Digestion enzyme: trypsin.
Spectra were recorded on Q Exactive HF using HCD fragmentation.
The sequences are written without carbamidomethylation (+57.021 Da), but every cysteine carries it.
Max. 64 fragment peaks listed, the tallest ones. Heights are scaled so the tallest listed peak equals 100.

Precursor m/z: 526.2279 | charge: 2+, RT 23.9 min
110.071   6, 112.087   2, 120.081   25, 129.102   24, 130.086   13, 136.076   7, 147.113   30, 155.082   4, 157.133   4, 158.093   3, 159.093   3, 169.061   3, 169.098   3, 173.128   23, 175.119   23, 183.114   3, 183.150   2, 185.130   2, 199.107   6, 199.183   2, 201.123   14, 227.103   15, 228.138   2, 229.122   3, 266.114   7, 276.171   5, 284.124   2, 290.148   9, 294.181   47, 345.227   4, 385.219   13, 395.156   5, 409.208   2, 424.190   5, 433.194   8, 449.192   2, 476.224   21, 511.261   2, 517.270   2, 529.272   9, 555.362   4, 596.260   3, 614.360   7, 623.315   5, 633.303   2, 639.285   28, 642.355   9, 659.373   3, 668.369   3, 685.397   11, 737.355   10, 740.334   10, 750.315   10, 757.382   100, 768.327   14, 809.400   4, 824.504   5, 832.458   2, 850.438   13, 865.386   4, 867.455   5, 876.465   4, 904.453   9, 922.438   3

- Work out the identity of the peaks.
  175.12  y(1)
290.15  y(2)
476.22  y(3)
639.29  y(4)
768.33  y(5)
865.39  y(6)
433.19  y(6)²⁺
284.12  b(3)
158.09  y(1)-NH3
750.32  y(5)-H2O
424.19  y(6)-H2O²⁺
169.06  b(2)-H2O
266.11  b(3)-H2O
395.16  b(4)-H2O
112.09  R-NH3 immonium
136.08  Y immonium
159.09  W immonium

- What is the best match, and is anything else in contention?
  {"EGPEYWDR": 0.99}